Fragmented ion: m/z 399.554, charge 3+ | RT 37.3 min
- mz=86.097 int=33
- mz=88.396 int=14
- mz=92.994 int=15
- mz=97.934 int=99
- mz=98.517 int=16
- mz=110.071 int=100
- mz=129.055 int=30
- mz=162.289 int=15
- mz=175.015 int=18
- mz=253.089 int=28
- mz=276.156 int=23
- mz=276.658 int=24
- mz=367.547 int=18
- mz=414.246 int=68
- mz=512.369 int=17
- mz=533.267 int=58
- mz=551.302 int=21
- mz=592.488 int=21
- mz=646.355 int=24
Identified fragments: L/I immonium = 86.10, H immonium = 110.07, b5++ = 276.16, b4 = 414.25, y4 = 533.27, b5 = 551.30, y5 = 646.36
Best candidate: RGSLHIQETR (90%)
Theoretical neutral mass: 1195.6422 Da; Backbone bonds with an ion: 3 of 9; Order taken from the database: R1-L4, Q7-R10

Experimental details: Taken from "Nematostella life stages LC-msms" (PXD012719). This one is from Nematostella vectensis. Proteins were subjected to digestion with trypsin. Spectra from Q Exactive, fragmentation method HCD.